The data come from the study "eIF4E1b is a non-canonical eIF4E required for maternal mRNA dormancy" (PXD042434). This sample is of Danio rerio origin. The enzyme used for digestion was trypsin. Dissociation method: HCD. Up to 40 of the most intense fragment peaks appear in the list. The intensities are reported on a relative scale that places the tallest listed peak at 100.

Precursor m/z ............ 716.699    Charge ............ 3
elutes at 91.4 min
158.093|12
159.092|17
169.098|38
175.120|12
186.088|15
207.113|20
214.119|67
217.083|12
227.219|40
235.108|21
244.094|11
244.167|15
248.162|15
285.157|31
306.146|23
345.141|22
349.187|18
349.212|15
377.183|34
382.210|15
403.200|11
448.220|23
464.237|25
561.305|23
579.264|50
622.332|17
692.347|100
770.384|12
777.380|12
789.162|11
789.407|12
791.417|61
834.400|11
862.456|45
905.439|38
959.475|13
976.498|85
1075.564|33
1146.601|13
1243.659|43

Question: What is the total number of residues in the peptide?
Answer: It contains 21 residues.

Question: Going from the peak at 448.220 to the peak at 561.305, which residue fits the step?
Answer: The match is leucine or isoleucine (L/I): gap 113.085, residue mass 113.084.

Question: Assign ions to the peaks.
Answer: y2 +TK at 248.162, y3 +T at 349.212, y4 +D at 464.237, y5 +D at 579.264, y6 +I at 692.347, y7 +V at 791.417, y8 +A at 862.456, y9 +N at 976.498, y10 +V at 1075.564, y11 +A at 1146.601, y12 +P at 1243.659, y12++ at 622.332, b3 +AAA at 214.119, b4 +Y at 377.183, b5 +A at 448.220, b6 +L at 561.305, b8 +TD at 777.380, b9 +Q at 905.439, y9-NH3 at 959.475, a4 at 349.187, internal NA-CO at 158.093, internal PA at 169.098, internal NA at 186.088, internal AY-CO at 207.113, internal TD at 217.083, internal AY at 235.108, internal DQ at 244.094, internal AVN at 285.157, internal AAY at 306.146, internal TDQ at 345.141, internal PAVN at 382.210

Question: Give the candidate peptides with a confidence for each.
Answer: AAAYALTDQPAVNAVIDDTTK (99%)

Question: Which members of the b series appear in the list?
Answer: b3, b4, b5, b6, b8 and b9.